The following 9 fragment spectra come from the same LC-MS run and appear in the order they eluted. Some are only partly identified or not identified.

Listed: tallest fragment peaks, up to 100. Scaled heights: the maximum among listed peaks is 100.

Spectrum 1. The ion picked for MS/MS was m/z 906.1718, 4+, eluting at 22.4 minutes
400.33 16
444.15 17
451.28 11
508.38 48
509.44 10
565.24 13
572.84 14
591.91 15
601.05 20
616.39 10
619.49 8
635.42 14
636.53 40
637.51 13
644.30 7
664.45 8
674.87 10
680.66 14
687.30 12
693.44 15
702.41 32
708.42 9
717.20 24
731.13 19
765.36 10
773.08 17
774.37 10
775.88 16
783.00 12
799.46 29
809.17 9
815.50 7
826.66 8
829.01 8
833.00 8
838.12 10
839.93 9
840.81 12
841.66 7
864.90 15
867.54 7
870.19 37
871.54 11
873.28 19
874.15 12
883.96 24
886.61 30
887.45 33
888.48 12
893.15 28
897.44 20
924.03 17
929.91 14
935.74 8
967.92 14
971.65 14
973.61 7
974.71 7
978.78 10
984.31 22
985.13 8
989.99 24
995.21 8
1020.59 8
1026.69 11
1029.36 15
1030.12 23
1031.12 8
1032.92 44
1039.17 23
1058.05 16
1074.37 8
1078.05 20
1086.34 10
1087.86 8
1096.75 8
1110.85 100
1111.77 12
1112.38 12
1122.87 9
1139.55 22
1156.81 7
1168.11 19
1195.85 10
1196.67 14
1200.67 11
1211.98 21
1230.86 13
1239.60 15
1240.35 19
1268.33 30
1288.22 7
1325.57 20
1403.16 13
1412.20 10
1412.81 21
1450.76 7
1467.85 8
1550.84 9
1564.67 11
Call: [TMTpro]-SGGN[Deamidated]SYGSGGASYNPGSHGGYGGGSGGGSSYQGK[TMTpro] (confidence 90%)
Elemental formula: C139[13C]14H223N41[15N]4O57
Cleavages seen: 16 of 33
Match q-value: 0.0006
Protein's organism: Homo sapiens
Measured neutral mass: 3620.658 Da
Order not shown by the fragments: S1-S5, G7-S8, G9-A11, S12-Y13, P15-Y21
Peaks accounted for: 451.28 -> y1 | 508.38 -> y2 | 636.53 -> y3 | 799.46 -> y4 | 400.33 -> y4^2 | 886.61 -> y5 | 973.61 -> y6 | 572.84 -> y9^2 | 616.39 -> y10^2 | 1211.98 -> y23^2 | 870.19 -> y26^3 | 708.42 -> b5 | 871.54 -> b6 | 1200.67 -> b11 | 1450.76 -> b13 | 1564.67 -> b14 | 1110.85 -> b21^2 | 1239.60 -> b25^2 | 1268.33 -> b26^2 | 1412.20 -> b30^2 | 1029.36 -> b20^2 or y20^2 | 509.44 -> y2 iso1 | 637.51 -> y3 iso1

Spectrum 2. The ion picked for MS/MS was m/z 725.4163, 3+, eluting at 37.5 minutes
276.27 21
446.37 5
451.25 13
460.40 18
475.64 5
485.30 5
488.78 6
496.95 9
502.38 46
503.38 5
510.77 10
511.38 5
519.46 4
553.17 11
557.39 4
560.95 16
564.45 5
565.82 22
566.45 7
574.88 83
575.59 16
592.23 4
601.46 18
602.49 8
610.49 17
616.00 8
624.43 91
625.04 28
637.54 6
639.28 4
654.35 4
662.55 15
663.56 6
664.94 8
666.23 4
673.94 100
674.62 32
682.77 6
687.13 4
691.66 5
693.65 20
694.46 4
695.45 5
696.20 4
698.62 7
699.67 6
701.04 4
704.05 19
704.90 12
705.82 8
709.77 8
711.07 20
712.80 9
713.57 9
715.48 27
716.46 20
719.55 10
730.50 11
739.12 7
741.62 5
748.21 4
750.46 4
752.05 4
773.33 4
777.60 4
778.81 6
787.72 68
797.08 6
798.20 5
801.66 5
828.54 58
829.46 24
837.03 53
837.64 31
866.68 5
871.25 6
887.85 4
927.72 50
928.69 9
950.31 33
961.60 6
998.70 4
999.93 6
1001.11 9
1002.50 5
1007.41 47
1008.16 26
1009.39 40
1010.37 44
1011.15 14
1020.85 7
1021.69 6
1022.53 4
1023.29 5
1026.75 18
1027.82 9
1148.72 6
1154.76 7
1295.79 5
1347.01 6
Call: [TMTpro]-RSTQAATQVVLNVPETR (confidence 99%)
Elemental formula: C86[13C]7H161N27[15N]2O30
Cleavages seen: 10 of 16
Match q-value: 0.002
Protein's organism: Homo sapiens
Measured neutral mass: 2173.227 Da
Order not shown by the fragments: R1-Q4, P14-E15, T16-R17
Peaks accounted for: 276.27 -> y2 | 502.38 -> y4 | 601.46 -> y5 | 715.48 -> y6 | 828.54 -> y7 | 927.72 -> y8 | 1026.75 -> y9 | 1154.76 -> y10 | 777.60 -> b4 | 460.40 -> b6^2 | 510.77 -> b7^2 | 1148.72 -> b8 | 574.88 -> b8^2 | 624.43 -> b9^2 | 1347.01 -> b10 | 673.94 -> b10^2 | 730.50 -> b11^2 | 787.72 -> b12^2 | 837.03 -> b13^2 | 950.31 -> b15^2 | 485.30 -> y4-17 | 565.82 -> b8-18^2 | 719.55 -> precursor-18^3 | 503.38 -> y4 iso1 | 602.49 -> y5 iso1 | 829.46 -> y7 iso1 | 928.69 -> y8 iso1 | 1027.82 -> y9 iso1

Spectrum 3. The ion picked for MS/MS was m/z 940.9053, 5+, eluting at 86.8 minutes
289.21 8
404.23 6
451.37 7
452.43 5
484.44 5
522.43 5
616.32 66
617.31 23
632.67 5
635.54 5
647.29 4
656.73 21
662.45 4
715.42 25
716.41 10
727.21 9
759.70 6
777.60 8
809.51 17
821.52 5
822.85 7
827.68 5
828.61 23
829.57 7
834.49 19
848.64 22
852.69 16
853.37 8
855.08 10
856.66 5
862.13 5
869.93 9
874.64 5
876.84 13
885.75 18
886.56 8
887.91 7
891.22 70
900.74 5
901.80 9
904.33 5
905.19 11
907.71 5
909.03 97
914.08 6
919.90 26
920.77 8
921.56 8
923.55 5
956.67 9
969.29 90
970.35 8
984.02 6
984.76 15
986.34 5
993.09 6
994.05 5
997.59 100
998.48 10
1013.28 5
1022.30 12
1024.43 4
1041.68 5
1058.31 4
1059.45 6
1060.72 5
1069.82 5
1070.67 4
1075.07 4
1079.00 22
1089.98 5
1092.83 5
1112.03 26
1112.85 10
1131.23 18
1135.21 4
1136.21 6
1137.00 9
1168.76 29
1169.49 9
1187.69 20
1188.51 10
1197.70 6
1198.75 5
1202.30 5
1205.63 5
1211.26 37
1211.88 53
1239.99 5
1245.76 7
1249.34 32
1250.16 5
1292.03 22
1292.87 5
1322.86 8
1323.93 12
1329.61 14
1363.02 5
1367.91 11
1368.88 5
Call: [TMTpro]-K[TMTpro]DDK[TMTpro]PTLGAGAPDC[Carbamidomethyl]SEVGEGHAQVGLGALQLVPDDNR isolated at M+1 (confidence 98%)
Elemental formula: C182[13C]21H331N51[15N]6O67S
Cleavages seen: 13 of 36
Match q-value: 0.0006
Protein's organism: Homo sapiens
Measured neutral mass: 4699.490 Da (M+1 peak)
Order not shown by the fragments: K1-D2, D3-L7, G8-Q23, G25-L26, P33-D34, N36-R37
Peaks accounted for: 289.21 -> y2 | 404.23 -> y3 | 616.32 -> y5 | 715.42 -> y6 | 828.61 -> y7 | 956.67 -> y8 | 1069.82 -> y9 | 1197.70 -> y11 | 1367.91 -> y13 | 997.59 -> y30^3 | 852.69 -> b2 | 1079.00 -> b23^3 | 1112.03 -> b24^3 | 1168.76 -> b26^3 | 1187.69 -> b27^3 | 1211.26 -> b28^3 | 617.31 -> y5 iso1 | 716.41 -> y6 iso1 | 829.57 -> y7 iso1 | 1198.75 -> y11 iso1 | 1368.88 -> y13 iso1

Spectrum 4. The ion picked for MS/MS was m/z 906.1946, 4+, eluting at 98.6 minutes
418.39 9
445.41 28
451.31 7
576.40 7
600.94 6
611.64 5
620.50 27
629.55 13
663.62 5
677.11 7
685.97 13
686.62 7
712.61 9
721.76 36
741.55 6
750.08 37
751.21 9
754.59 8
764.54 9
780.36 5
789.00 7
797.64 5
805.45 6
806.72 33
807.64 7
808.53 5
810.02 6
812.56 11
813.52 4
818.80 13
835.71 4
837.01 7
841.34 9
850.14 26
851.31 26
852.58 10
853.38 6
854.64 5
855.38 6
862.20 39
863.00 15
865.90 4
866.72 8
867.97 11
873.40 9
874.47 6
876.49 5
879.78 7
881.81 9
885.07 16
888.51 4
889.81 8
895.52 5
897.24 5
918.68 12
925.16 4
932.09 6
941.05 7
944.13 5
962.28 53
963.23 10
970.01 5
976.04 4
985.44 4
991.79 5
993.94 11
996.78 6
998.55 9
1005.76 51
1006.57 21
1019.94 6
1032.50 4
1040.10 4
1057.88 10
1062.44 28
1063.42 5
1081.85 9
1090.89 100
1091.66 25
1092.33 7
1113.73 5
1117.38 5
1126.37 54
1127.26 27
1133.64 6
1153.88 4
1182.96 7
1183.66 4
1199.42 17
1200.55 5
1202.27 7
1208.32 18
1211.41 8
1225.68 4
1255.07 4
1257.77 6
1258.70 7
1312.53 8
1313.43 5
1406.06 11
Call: [TMTpro]-IGTSTSFDSGIAGLSSISQ[Deamidated]C[Carbamidomethyl]TSSSQLDETSHR (confidence 45%) or [TMTpro]-IGTSTSFDSGIAGLSSISQC[Carbamidomethyl]TSSSQLDETSHR isolated at M+1 (confidence 35%) or [TMTpro]-IGTSTSFDSGIAGLSSISQC[Carbamidomethyl]TSSSQ[Deamidated]LDETSHR (confidence 5%)
Either deamidation, or the instrument picked a heavier isotope.
Protein's organism: Homo sapiens
Measured neutral mass: 3620.749 Da
Peaks accounted for under the best match: 985.44 -> y8 | 818.80 -> y14^2 | 862.20 -> y15^2 | 962.28 -> y17^2 | 1005.76 -> y18^2 | 1062.44 -> y19^2 | 1090.89 -> y20^2 | 1126.37 -> y21^2 | 1255.07 -> y24^2 | 1312.53 -> y25^2 | 418.39 -> b1 | 576.40 -> b3 | 764.54 -> b5 | 998.55 -> b7 | 1257.77 -> b10 | 685.97 -> b11^2 | 750.08 -> b13^2 | 806.72 -> b14^2 | 850.14 -> b15^2 | 993.94 -> b18^2 | 1057.88 -> b19^2 | 629.55 -> b10^2 or y5 | 721.76 -> y20-18^3 or b12^2

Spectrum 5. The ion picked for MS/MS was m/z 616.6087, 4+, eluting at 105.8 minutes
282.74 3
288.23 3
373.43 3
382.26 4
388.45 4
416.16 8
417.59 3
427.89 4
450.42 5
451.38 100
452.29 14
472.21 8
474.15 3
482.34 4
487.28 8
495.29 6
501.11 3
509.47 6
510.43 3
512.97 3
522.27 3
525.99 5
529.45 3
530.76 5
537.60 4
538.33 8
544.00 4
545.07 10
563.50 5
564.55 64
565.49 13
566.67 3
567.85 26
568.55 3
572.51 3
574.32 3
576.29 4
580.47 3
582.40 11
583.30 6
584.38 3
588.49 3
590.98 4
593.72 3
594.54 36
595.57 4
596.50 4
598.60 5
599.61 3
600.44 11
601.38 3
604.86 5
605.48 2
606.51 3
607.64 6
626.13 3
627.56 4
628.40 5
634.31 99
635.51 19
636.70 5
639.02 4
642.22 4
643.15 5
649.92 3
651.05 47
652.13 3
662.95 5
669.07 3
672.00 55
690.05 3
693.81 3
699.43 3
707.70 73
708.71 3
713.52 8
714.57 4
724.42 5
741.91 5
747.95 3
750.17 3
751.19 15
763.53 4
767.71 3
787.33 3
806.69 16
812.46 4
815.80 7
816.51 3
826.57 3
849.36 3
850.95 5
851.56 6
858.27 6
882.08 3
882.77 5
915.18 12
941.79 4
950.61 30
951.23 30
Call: YK[TMTpro]EEYAVLISEAQAIK[TMTpro] (confidence 99%)
Elemental formula: C101[13C]14H185N21[15N]4O33
Cleavages seen: 9 of 15
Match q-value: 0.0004
Protein's organism: Homo sapiens
Measured neutral mass: 2462.406 Da
Order not shown by the fragments: Y1-A6, E11-A12
Peaks accounted for: 451.38 -> y1 | 564.55 -> y2 | 763.53 -> y4 | 582.40 -> y8^2 | 545.07 -> b6^2 | 594.54 -> b7^2 | 651.05 -> b8^2 | 707.70 -> b9^2 | 751.19 -> b10^2 | 915.18 -> b13^2 | 950.61 -> b14^2 | 806.69 -> b11-18^2 | 452.29 -> y1 iso1 | 565.49 -> y2 iso1

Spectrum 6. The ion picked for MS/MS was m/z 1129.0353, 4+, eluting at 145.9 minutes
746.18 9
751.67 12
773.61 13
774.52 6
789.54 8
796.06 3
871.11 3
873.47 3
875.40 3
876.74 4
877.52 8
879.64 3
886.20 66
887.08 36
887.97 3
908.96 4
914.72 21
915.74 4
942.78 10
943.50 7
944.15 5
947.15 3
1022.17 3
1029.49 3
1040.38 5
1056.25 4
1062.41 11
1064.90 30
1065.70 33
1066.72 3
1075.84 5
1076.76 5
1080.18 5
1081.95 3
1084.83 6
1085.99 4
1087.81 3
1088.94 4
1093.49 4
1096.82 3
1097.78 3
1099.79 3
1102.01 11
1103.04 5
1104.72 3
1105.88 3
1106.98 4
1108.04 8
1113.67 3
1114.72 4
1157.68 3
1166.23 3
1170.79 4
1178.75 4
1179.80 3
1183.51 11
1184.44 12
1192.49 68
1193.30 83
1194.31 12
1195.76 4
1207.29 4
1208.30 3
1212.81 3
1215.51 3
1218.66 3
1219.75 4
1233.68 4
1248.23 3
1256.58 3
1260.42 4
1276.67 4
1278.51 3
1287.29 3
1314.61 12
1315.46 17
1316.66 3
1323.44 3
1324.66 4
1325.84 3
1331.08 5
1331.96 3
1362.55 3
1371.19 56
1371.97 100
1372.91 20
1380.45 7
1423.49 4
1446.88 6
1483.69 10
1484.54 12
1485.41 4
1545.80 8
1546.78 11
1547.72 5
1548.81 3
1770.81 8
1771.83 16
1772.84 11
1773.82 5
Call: [TMTpro]-HPLFSDVDWEN[Deamidated]LQHQTMPFIPQPDDETDTSYFEAR isolated at M+2 (confidence 15%) or [TMTpro]-HPLFSDVDWENLQHQ[Deamidated]TMPFIPQPDDETDTSYFEAR isolated at M+2 (confidence 10%) or [TMTpro]-HPLFSDVDWENLQ[Deamidated]HQTMPFIPQPDDETDTSYFEAR isolated at M+2 (confidence 5%)
Measured neutral mass: 4512.112 Da (M+2 peak)
Peaks accounted for under the best match: 873.47 -> y7 | 1218.66 -> y10 | 1545.80 -> y13 | 773.61 -> y13^2 | 1770.81 -> y15 | 942.78 -> y16^2 | 1064.90 -> y18^2 | 1215.51 -> b8 | 1192.49 -> b17^2 | 1314.61 -> b19^2 | 1371.19 -> b20^2 | 914.72 -> b20^3 | 1483.69 -> b22^2 | 1315.46 -> y11-18 | 1546.78 -> y26-18^2 | 1183.51 -> b17-18^2 | 886.20 -> y15^2 or b5 | 1316.66 -> y11-18 iso1

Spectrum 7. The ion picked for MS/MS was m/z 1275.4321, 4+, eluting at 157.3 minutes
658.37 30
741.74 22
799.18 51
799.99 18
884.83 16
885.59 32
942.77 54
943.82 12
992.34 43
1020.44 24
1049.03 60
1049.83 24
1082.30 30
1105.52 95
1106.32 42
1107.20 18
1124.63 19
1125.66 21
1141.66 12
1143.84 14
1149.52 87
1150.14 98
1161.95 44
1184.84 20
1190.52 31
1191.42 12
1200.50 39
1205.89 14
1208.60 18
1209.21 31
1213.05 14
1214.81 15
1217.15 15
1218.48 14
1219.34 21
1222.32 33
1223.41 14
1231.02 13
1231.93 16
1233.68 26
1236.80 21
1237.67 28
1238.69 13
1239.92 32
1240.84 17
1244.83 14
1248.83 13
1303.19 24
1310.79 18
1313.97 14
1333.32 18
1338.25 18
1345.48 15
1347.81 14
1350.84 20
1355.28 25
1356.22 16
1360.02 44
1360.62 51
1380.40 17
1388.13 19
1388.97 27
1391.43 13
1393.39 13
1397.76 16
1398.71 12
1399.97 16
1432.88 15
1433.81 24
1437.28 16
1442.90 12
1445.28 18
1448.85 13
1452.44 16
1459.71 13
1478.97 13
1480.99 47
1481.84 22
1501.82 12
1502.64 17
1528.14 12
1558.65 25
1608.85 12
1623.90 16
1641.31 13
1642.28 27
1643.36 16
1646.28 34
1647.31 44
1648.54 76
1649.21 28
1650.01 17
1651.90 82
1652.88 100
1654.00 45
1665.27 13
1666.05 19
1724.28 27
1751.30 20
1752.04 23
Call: [TMTpro]-Q[Deamidated]VQEFLK[TMTpro]DGDDVIIIGVFK[TMTpro]GESDPAYQQYQDAANNLR isolated at M+1 (confidence 30%) or [TMTpro]-QVQEFLK[TMTpro]DGDDVIIIGVFK[TMTpro]GESDPAYQQYQDAANNLR isolated at M+2 (confidence 25%) or [TMTpro]-QVQ[Deamidated]EFLK[TMTpro]DGDDVIIIGVFK[TMTpro]GESDPAYQQYQDAANNLR isolated at M+1 (confidence 20%)
Either deamidation, or the instrument picked a heavier isotope.
Measured neutral mass: 5097.699 Da (M+1 peak)
Peaks accounted for under the best match: 658.37 -> y6 | 1651.90 -> y14 | 1236.80 -> y19^2 | 1360.02 -> y21^2 | 885.59 -> b10^2 | 1049.03 -> b13^2 | 1313.97 -> b18^2 | 1558.65 -> b20^2 | 1724.28 -> b23^2 | 1480.99 -> b31^3 | 1752.04 -> b10-18 | 1020.44 -> y18^2 or b19^3 | 1388.13 -> y22^2 or y32^3 | 1652.88 -> y14 iso1

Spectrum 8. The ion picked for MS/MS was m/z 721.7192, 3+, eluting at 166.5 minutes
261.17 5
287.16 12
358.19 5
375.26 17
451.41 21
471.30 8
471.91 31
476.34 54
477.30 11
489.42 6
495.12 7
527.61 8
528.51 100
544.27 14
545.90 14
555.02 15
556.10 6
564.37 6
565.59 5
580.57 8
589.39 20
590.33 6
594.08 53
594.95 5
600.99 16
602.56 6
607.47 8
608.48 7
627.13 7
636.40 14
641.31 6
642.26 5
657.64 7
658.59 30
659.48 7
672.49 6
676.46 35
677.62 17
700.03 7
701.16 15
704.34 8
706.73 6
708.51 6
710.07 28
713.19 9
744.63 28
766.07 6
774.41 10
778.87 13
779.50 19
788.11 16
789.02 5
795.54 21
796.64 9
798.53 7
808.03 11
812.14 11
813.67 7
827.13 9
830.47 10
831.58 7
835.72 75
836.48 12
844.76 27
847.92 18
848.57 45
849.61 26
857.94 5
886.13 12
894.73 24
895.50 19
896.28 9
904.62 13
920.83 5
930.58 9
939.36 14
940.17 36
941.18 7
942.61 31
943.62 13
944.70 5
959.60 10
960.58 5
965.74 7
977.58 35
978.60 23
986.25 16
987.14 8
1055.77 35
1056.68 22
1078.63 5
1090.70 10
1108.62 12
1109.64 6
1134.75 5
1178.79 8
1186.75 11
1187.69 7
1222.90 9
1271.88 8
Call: [TMTpro]-YIVDFLMEN[Deamidated]GSITSIR (confidence 95%)
Elemental formula: C91[13C]7H156N20[15N]2O30S
Cleavages seen: 9 of 15
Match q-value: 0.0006
Protein's organism: Homo sapiens
Measured neutral mass: 2162.136 Da
Order not shown by the fragments: Y1-D4, N9-G10, S14-R16
Peaks accounted for: 375.26 -> y3 | 476.34 -> y4 | 589.39 -> y5 | 676.46 -> y6 | 977.58 -> y9 | 489.42 -> y9^2 | 1108.62 -> y10 | 555.02 -> y10^2 | 795.54 -> b4 | 942.61 -> b5 | 471.91 -> b5^2 | 1055.77 -> b6 | 528.51 -> b6^2 | 1186.75 -> b7 | 594.08 -> b7^2 | 658.59 -> b8^2 | 744.63 -> b10^2 | 788.11 -> b11^2 | 844.76 -> b12^2 | 830.47 -> y8-18 | 959.60 -> y9-18 | 835.72 -> b12-18^2 | 886.13 -> b13-18^2 | 986.25 -> b15-18^2 | 848.57 -> y15^2 or y8 | 477.30 -> y4 iso1 | 590.33 -> y5 iso1 | 677.62 -> y6 iso1 | 796.64 -> b4 iso1 | 943.62 -> b5 iso1 | 978.60 -> y9 iso1 | 1056.68 -> b6 iso1 | 1109.64 -> y10 iso1 | 1187.69 -> b7 iso1

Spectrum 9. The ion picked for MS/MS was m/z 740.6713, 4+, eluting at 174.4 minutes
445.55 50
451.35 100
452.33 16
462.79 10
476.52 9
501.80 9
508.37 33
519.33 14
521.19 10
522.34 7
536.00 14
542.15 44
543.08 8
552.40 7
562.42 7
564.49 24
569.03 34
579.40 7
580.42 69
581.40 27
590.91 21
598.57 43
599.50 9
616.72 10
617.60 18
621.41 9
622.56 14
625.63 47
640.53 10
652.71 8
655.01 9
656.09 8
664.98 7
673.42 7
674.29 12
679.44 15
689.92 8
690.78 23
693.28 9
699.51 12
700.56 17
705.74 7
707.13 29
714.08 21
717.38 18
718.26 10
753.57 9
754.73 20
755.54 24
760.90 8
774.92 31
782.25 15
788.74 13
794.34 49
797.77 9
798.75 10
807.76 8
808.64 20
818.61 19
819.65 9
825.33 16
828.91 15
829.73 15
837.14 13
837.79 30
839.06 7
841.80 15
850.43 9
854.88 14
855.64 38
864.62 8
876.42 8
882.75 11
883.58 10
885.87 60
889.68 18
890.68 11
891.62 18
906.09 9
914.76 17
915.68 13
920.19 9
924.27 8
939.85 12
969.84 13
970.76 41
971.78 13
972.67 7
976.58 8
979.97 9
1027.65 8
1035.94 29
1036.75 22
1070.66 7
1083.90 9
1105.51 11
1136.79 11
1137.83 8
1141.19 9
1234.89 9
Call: [TMTpro]-FSLTSELLDSESLTELPLVEK[TMTpro] isolated at M+1 (confidence 99%)
Elemental formula: C121[13C]14H222N24[15N]4O44
Cleavages seen: 9 of 20
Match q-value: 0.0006
Protein's organism: Homo sapiens
Measured neutral mass: 2958.656 Da (M+1 peak)
Order not shown by the fragments: F1-T4, S5-L8, D9-S10, E11-S12, L13-T14, E15-L16, P17-L18
Peaks accounted for: 451.35 -> y1 | 580.42 -> y2 | 679.44 -> y3 | 889.68 -> y5 | 445.55 -> y5^2 | 673.42 -> y9^2 | 882.75 -> y13^2 | 753.57 -> b4 | 598.57 -> b8^2 | 699.51 -> b10^2 | 914.76 -> b14^2 | 562.42 -> y2-18 | 581.40 -> y2 iso1 | 890.68 -> y5 iso1

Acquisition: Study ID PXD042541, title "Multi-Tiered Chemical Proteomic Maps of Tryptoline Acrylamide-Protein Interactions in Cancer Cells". Biological source: Homo sapiens. The study maps protein targets of stereochemically defined, alkyne-tagged tryptoline acrylamide electrophiles (stereoprobes) in human cancer cells. It combines protein-directed and cysteine-directed activity-based protein profiling of compound-treated cells. Each run appears to combine several compound treatments in one multiplexed sample. The sample: strain: Ramos; material: cells. Digestion enzyme: trypsin. Fragmentation | CID. Fragment masses are of low resolution, good to about 0.5 m/z.